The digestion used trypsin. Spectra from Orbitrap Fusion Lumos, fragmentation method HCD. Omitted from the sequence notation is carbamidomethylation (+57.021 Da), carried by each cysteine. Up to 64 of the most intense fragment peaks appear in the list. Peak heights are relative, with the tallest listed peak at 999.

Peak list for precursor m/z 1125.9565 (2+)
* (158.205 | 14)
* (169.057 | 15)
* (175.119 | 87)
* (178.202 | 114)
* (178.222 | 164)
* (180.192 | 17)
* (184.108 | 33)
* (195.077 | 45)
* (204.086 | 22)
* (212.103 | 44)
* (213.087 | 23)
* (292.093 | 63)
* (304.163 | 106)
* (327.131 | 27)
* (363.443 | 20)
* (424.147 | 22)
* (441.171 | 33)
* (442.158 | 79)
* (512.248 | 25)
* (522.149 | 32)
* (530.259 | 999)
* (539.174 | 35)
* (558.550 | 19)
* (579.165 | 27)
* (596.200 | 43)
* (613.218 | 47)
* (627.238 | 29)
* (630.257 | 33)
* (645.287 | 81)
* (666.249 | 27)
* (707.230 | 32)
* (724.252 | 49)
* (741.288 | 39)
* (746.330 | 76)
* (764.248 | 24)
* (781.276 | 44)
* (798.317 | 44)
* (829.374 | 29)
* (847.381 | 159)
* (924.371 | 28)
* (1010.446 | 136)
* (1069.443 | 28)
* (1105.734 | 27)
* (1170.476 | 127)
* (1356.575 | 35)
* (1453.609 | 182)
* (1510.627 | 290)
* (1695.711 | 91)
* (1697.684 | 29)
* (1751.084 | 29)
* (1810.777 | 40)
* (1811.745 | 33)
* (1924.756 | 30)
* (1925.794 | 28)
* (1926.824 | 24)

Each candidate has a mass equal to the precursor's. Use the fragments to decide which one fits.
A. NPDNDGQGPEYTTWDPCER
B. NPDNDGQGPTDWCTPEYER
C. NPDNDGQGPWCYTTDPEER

Option: C; peptide: NPDNDGQGPWCYTTDPEER. b and y ions matched in the spectrum: 13 for A, 13 for B and 18 for C.

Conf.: very strong
Fragment ions: y1 (175.12); y2 (304.16); y4 (530.26); y5 (645.29); y6 (746.33); y7 (847.38); y8 (1010.45); y9 (1170.48); y10 (1356.58); y11 (1453.61); y12 (1510.63); y14 (1695.71); y16 (1924.76); b2 (212.10); b3 (327.13); b4 (441.17); b6 (613.22); b7 (741.29); y4-H2O (512.25); y7-H2O (829.37); b2-NH3 (195.08); b4-NH3 (424.15); b5-NH3 (539.17); b6-NH3 (596.20); b7-NH3 (724.25); b8-NH3 (781.28); a2 (184.11); int. PD (213.09); int. PDND (442.16); int. PDNDGQ (627.24)